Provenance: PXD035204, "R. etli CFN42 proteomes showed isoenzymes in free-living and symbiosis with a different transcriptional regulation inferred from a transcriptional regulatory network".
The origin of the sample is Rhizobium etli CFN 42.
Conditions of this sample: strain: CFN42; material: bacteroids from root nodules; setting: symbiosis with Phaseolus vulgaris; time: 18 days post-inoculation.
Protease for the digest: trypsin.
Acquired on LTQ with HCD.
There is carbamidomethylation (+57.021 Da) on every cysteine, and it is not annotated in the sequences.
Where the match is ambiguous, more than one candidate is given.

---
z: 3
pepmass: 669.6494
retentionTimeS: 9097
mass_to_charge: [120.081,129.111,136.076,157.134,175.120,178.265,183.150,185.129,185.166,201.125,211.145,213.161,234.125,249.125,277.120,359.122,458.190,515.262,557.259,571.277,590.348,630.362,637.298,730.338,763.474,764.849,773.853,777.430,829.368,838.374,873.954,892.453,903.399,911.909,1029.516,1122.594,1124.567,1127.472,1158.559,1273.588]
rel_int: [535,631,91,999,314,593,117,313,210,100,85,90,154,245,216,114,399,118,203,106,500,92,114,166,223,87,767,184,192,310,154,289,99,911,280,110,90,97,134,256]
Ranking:
  AIFESWDEHDFNELVR (prob. 99%)
Mods: none
Molecular formula: C91H127N23O29
Calculated monoisotopic mass: 2005.9170 Da
Backbone bonds with an ion: 11 of 15
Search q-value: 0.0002
Precursor neutral mass: 2005.926 Da
Assignments: 120.081 imm F, 157.134 a2, 175.120 y1, 185.129 b2, 185.166 internal LV-CO, 213.161 internal LV, 249.125 internal FE-CO, 277.120 internal FE, 515.262 y8++, 630.362 y5, 637.298 y10++, 730.338 y11++, 764.849 y12-H2O++, 773.853 y12++, 777.430 y6, 829.368 y13-H2O++, 838.374 y13++, 892.453 y7, 903.399 y14-NH3++, 911.909 y14++, 1029.516 y8, 1158.559 y9, 1273.588 y10